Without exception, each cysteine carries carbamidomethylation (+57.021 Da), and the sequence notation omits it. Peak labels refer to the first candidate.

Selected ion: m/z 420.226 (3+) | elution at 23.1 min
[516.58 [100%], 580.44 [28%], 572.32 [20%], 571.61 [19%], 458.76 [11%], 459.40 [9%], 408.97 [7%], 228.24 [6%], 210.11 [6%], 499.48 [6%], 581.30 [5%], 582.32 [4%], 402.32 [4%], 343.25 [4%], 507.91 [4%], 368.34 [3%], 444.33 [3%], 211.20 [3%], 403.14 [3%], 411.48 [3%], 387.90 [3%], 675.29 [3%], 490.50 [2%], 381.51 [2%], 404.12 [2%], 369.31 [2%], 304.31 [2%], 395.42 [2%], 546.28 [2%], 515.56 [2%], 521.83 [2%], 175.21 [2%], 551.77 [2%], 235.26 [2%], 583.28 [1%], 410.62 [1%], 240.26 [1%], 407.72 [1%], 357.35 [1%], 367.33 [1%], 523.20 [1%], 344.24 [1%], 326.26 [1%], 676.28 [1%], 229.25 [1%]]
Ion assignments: {"y5": 675.29, "y6(2+)": 402.32, "y7(2+)": 458.76, "y8(2+)": 516.58, "y9(2+)": 580.44, "b2": 228.24, "b3": 343.25, "y9-18(2+)": 571.61, "b2-18": 210.11, "y5 13C": 676.28}
First choice: VQDLKEEIER, almost certain
Formula: C53H91N15O20 | Calculated mass: 1257.6565 Da | Protein: Clp R domain-containing protein (CHLRE_02g090850v5, A0A2K3E193) | Residues: 572-581 | Order not fixed by the main ion series: E6-R10

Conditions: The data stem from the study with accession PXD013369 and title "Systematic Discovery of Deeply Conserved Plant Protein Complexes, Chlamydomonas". Source organism: Chlamydomonas reinhardtii. Conditions of this sample: run type: fraction series; material: whole cells; fraction: 50. Digestion enzyme: trypsin. Note that fragmentation was by CID. MS2 resolution: low (0.5 m/z tolerance).